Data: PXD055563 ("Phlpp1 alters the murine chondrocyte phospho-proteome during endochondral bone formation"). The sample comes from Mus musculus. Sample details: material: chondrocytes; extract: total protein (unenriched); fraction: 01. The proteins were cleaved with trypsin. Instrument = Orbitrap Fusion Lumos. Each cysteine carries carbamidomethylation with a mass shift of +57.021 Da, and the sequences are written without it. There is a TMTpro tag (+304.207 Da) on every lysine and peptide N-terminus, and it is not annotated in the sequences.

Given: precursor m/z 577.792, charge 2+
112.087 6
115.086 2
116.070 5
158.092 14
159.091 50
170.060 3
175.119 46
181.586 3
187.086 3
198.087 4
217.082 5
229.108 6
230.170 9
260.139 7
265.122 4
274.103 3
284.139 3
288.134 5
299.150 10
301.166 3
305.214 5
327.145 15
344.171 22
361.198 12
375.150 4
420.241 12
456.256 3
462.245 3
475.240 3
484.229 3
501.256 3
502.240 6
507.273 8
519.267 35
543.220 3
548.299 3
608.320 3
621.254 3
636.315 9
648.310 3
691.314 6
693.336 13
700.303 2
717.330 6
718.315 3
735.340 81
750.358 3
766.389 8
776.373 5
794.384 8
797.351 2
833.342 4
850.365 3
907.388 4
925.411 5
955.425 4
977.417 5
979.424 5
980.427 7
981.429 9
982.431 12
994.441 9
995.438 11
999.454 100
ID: DSEGTWR
Confidence in the match: 99%
Close rivals: none
Modified residues: only the fixed ones | Monoisotopic mass: 1153.5688 Da | Intensity explained: 58% | Cleavages seen: 6 of 6 | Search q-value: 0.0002 | Source protein: Eukaryotic translation initiation factor 3 subunit A (Eif3a, P23116) | Neutral mass: 1153.569 Da
Explained peaks:
- immonium R-NH3, 112.087
- y1-NH3, 158.092
- immonium W, 159.091
- y1, 175.119
- internal SE, 217.082
- y4^2, 260.139
- internal SEG, 274.103
- internal TW, 288.134
- tag ion, 305.214
- y2-NH3, 344.171
- y2, 361.198
- internal SEGT, 375.150
- b1, 420.241
- y3, 462.245
- y4-H2O, 501.256
- y4-NH3, 502.240
- b2, 507.273
- y4, 519.267
- a3, 608.320
- b3, 636.315
- y5, 648.310
- b4, 693.336
- y6-H2O, 717.330
- y6-NH3, 718.315
- y6, 735.340
- a5, 766.389
- b5-H2O, 776.373
- b5, 794.384